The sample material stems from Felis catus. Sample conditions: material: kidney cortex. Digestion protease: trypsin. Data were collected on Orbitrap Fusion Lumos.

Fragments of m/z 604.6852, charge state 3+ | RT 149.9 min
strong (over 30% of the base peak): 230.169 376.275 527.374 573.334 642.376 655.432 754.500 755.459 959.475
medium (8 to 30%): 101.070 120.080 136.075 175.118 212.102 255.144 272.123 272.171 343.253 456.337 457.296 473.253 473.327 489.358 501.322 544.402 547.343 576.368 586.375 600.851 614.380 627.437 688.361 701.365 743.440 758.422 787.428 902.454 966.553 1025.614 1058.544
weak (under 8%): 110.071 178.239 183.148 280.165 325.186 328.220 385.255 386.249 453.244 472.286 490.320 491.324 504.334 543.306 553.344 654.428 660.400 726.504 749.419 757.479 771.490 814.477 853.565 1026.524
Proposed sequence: [TMT6plex]-ILAQVVGDVDTSLPR - high
PTMs: a TMT 6/10/11-plex tag on the N-terminus
Share of listed intensity explained: 53%
Protein match: 116 kDa U5 small nuclear ribonucleoprotein component (EFTUD2, A0ABI7WSW4)
Location: 389-403
Neutral mass: 1811.034 Da
Residues the ladder does not order: none
Identified fragments:
655.43 b4
959.48 y9
754.50 b5
527.37 b3
230.17 whole tag
573.33 y5
688.36 y6
456.34 b2
787.43 y7
1058.54 y10
343.25 b1
272.17 y2
902.45 y8
255.14 y2-NH3
627.44 a4
175.12 y1
272.12 internal-VGD
101.07 imm(Q)
1025.61 b8
472.29 y4
726.50 a5
385.26 y3
853.57 b6